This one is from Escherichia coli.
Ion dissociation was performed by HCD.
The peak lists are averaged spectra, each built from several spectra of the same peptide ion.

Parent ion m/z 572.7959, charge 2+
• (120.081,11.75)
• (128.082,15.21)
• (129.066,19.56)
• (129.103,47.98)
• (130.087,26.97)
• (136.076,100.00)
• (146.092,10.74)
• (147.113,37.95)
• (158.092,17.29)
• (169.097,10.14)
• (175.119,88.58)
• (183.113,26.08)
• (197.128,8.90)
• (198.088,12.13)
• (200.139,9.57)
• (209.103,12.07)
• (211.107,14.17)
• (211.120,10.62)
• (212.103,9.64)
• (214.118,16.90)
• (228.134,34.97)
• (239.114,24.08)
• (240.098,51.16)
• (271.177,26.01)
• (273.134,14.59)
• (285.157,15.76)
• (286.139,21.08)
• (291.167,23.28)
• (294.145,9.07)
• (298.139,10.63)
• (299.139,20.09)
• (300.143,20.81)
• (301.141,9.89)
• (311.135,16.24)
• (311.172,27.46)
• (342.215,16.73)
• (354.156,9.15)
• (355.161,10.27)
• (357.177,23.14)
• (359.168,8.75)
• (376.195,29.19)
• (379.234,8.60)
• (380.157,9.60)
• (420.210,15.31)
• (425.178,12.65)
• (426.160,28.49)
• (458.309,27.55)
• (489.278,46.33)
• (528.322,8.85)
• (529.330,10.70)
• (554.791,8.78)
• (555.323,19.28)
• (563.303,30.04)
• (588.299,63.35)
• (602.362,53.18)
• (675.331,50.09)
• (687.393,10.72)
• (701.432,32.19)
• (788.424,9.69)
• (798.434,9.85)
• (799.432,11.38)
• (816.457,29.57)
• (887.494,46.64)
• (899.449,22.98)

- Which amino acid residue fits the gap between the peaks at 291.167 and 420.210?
  Observed difference: 129.043. Matching residue: glutamate (E). Residue mass: 129.043.

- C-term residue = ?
  Lysine, i.e. K.

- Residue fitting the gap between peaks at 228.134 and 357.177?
  The spacing of 129.043 matches threonine (T) with formylation, whose residue mass is 129.043.

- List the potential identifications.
  LNT[+27.9949]LSPAEGSK (prob. 0.90) or [+27.9949]-LNTLSPAEGSK (prob. 0.05)
The peaks do not settle the modification site.

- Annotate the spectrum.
  147.113: y(1), 291.167: y(3), 420.210: y(4), 588.299: y(6), 675.331: y(7), 228.134: b(2), 357.177: b(3), 129.103: y(1)-H2O, 130.087: y(1)-NH3, 286.139: y(6)-NH3 2+, 899.449: y(9)-H2O, 211.107: b(2)-NH3, 200.139: a(2), 298.139: int PAE, 355.161: int PAEG